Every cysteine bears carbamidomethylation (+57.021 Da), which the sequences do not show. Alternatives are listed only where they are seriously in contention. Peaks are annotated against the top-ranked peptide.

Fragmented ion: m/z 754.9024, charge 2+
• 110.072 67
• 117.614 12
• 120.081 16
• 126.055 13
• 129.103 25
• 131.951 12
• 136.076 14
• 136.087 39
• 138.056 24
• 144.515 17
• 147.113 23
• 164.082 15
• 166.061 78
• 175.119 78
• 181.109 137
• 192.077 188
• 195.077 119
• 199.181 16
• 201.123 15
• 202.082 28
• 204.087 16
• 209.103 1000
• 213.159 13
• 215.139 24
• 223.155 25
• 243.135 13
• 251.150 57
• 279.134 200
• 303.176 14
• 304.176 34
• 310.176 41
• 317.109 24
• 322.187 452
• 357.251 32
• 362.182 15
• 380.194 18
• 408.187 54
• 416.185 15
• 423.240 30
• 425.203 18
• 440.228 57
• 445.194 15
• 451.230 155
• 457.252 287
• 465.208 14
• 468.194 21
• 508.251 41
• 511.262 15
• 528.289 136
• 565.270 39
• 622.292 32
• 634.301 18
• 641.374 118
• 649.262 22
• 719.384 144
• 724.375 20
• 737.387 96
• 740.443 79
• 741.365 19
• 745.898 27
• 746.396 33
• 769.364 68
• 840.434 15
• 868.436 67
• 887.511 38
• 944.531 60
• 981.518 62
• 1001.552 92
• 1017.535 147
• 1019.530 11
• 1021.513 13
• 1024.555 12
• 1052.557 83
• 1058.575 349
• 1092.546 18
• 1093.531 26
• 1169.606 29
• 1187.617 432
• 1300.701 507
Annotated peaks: y1 175.119, y2 303.176, y4 457.252, y5 528.289, y6 641.374, y7 740.443, y8 887.511, y9 944.531, y10 1001.552, y11 1058.575, y12 1187.617, y13 1300.701, y14++ 719.384, b2 209.103, b3 322.187, b4 451.230, b5 508.251, b6 565.270, b7 622.292, b8 769.364, b9 868.436, b10 981.518, b11 1052.557, y4-NH3 440.228, y5-NH3 511.262, y12-H2O 1169.606, b3-H2O 304.176, a2 181.109, a8 741.365, a9 840.434, a11 1024.555, precursor-H2O++ 745.898, precursor-NH3++ 746.396, int. VL 213.159, int. LE-CO 215.139, int. HL-CO 223.155, int. LE 243.135, int. HL 251.150, int. HLE-H2O 362.182, int. HLE 380.194, imm H 110.072, imm F 120.081
What it could be:
1. AHLEGGGFVLAPGQR: 0.99
Modifications: none
Elemental formula: C67H105N21O19
Calculated mass: 1507.7896 Da
Precursor mass error: +0.5 ppm
Matched intensity: 77%
Backbone bonds with an ion: 13 of 14
Organism: Psylliodes chrysocephalus
Measured neutral mass: 1507.790 Da
Residues whose order the peaks leave open: P12-G13

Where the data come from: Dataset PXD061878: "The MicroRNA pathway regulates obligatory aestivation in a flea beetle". In terms of species, the sample is from Psylliodes chrysocephalus. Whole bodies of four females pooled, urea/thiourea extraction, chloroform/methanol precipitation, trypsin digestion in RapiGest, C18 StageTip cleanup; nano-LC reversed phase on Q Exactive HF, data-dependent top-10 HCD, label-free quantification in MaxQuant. Experimental condition: material: whole body, adult females (pool of 4). Digestion: trypsin. Method used for fragmentation: HCD.